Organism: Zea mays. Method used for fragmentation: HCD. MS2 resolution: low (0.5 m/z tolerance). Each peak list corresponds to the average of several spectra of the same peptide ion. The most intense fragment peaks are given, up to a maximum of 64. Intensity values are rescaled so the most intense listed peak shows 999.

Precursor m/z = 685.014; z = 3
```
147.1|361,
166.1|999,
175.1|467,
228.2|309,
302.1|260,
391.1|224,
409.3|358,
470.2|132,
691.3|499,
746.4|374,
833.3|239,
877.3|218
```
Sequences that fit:
- DDADFTWEVVKPLKFDK | tentative, 60%
Fragment ions: 147.1 y1 | 409.3 y3 | 302.1 b3 | 391.1 y3-H2O | 833.3 b7-H2O